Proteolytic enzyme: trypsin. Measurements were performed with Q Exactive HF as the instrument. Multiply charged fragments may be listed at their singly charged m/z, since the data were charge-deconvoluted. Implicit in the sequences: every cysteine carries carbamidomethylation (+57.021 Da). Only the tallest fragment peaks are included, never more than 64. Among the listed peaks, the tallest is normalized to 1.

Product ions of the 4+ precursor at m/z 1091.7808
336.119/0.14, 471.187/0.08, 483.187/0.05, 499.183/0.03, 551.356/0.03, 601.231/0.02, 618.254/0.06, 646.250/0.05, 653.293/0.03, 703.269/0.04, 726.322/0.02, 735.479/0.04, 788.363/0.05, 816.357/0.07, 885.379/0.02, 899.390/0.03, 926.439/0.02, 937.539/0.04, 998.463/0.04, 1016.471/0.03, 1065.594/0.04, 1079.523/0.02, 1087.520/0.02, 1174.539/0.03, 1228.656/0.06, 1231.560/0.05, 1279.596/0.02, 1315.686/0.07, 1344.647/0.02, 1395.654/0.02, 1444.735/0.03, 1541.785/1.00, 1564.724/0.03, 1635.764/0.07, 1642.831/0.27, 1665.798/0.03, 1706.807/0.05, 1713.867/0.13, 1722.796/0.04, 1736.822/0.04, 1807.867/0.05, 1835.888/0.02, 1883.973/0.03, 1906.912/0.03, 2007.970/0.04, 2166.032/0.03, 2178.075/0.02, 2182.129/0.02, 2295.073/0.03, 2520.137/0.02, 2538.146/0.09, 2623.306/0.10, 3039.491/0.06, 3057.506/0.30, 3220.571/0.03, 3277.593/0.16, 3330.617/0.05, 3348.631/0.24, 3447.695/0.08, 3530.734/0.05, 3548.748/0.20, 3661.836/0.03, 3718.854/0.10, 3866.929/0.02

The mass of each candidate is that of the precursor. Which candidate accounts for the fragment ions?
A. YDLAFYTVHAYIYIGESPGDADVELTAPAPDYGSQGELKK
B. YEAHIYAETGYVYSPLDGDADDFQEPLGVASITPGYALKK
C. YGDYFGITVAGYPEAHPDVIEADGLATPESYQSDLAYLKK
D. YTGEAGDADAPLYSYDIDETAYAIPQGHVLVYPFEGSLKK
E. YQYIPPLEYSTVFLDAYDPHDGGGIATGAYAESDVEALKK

Option C, YGDYFGITVAGYPEAHPDVIEADGLATPESYQSDLAYLKK. b and y ions matched in the spectrum: 2 for A, 0 for B, 30 for C, 1 for D and 0 for E.

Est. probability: 0.99
Peak identities: y4 at 551.356 | y6 at 735.479 | y8 at 937.539 | y9 at 1065.594 | y10 at 1228.656 | y11 at 1315.686 | y12 at 1444.735 | y13 at 1541.785 | y14 at 1642.831 | y15 at 1713.867 | y17 at 1883.973 | y24 at 2623.306 | y28 at 3057.506 | y29 at 3220.571 | y30 at 3277.593 | y31 at 3348.631 | y32 at 3447.695 | y33 at 3548.748 | y34 at 3661.836 | y35 at 3718.854 | b3 at 336.119 | b4 at 499.183 | b5 at 646.250 | b6 at 703.269 | b7 at 816.357 | b9 at 1016.471 | b10 at 1087.520 | b20 at 2166.032 | b21 at 2295.073 | b24 at 2538.146 | y28-H2O at 3039.491 | y31-H2O at 3330.617 | y33-H2O at 3530.734 | b8-H2O at 899.390 | b9-H2O at 998.463 | b22-H2O++ at 1174.539 | b24-H2O at 2520.137 | a4 at 471.187 | a5 at 618.254 | a7 at 788.363 | int(GDYF) at 483.187